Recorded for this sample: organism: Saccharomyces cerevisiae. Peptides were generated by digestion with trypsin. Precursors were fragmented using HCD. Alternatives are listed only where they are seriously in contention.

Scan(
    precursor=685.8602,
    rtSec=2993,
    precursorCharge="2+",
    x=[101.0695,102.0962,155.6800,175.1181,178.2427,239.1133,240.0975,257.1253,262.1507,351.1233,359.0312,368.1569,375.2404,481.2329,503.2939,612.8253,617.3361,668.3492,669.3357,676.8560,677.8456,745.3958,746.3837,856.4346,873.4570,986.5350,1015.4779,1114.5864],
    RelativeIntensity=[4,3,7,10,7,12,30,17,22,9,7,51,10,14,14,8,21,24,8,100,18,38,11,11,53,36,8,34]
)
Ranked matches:
1. QQQLQQNQISR 99%
Modified residues: none
Formula: C55H95N21O20
Precursor mass error: -0.3 ppm
Bonds covered: 9 of 10
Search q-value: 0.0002
Neutral mass: 1369.706 Da
Residues the ladder does not order: none
Peak annotations: prec-H2O++ 676.8560, y7+ 873.4570, b3-NH3+ 368.1569, y6+ 745.3958, y8+ 986.5350, y9+ 1114.5864, b2-NH3+ 240.0975, y2+ 262.1507, y5+ 617.3361, b2+ 257.1253, b4-NH3+ 481.2329, y4+ 503.2939, b2-H2O+ 239.1133, y7-NH3+ 856.4346, y3+ 375.2404, y1+ 175.1181, y10-H2O++ 612.8253, a1+ 101.0695